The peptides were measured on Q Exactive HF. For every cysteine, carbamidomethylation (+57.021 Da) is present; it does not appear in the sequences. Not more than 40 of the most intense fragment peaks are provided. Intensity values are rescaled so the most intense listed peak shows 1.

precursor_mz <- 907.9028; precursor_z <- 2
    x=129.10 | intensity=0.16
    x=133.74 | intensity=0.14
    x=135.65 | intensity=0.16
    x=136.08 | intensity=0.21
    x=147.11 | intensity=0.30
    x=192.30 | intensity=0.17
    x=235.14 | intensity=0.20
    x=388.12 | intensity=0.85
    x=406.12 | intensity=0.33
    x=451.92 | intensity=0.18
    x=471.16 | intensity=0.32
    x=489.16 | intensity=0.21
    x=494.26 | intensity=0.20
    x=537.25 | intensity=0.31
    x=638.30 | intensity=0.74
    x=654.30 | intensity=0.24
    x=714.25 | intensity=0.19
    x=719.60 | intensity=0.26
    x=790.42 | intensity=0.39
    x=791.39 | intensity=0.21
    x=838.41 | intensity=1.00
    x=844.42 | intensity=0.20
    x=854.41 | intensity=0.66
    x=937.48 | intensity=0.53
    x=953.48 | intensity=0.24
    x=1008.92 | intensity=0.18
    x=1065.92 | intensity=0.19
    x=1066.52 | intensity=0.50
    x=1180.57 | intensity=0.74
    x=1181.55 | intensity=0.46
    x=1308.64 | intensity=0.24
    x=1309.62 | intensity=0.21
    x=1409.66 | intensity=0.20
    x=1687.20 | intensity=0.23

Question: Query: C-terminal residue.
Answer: Lysine, symbol K.

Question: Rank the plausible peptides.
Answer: EEM[+15.9949]TQNEVSITCMVK, confident

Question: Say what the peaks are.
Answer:
m/z 838.41: y7
m/z 388.12: b3-H2O
m/z 1180.57: y10
m/z 638.30: y5
m/z 937.48: y8
m/z 1066.52: y9
m/z 1181.55: y10 isotope
m/z 406.12: b3
m/z 537.25: y4
m/z 147.11: y1
m/z 1308.64: y11
m/z 489.16: b4-H2O
m/z 1309.62: y11 isotope
m/z 1409.66: y12
m/z 129.10: y1-H2O

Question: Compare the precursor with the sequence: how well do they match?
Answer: A theoretical m/z of 907.9021 puts the error at +0.8 ppm.

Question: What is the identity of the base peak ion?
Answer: The ion observed at m/z 838.41 is y7. It represents the last 7 residues (SITCMVK), charge 1+.

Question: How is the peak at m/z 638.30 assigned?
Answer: The peak at m/z 638.30 comes from y5, that is, the last 5 residues (TCMVK), charge 1+.